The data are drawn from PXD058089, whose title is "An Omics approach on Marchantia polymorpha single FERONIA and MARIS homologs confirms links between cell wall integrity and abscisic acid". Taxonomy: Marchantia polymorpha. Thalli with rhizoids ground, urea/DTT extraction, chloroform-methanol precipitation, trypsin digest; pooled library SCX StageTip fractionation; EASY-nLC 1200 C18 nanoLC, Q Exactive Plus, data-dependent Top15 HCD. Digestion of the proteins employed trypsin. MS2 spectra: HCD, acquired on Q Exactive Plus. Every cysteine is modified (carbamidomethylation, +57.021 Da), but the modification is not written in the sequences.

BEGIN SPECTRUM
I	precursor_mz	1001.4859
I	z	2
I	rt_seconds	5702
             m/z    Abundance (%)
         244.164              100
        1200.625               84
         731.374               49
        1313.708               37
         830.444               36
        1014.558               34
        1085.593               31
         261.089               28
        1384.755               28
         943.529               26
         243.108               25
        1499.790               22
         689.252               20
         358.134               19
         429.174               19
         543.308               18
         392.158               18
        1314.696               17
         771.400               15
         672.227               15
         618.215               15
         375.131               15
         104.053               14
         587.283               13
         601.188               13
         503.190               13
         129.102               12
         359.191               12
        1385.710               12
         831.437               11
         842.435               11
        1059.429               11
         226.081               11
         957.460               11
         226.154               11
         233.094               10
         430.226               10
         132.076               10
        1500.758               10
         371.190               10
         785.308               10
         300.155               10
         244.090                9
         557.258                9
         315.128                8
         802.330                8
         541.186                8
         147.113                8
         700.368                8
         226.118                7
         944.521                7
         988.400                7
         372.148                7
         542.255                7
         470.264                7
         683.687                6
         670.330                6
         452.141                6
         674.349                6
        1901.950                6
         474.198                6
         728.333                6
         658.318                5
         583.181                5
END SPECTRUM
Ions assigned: 104.05: Imm-M; 129.10: y1-H2O; 147.11: y1; 226.08: internal EN-H2O; 226.15: y2-H2O; 233.09: a2; 243.11: internal NQ; 244.09: internal EN; 244.16: y2; 261.09: b2; 300.16: internal DAI; 315.13: internal QDA; 358.13: internal NQD; 359.19: y3; 371.19: internal AIDA; 372.15: internal ENQ; 375.13: b3; 429.17: internal NQDA; 430.23: y4; 503.19: b4; 543.31: y5; 601.19: b5-NH3; 618.22: b5; 672.23: b6-NH3; 674.35: y6; 689.25: b6; 731.37: y7; 785.31: b7-NH3; 802.33: b7; 830.44: y8; 943.53: y9; 988.40: b9; 1014.56: y10; 1059.43: b10; 1085.59: y11; 1200.63: y12; 1313.71: y13; 1384.76: y14; 1499.79: y15
Peptide matches:
* MENQDAIDAAIVGMLADPK | high
PTMs: none | Precursor mass error: +1.3 ppm | Explained intensity: 78% | Neutral mass: 2000.957 Da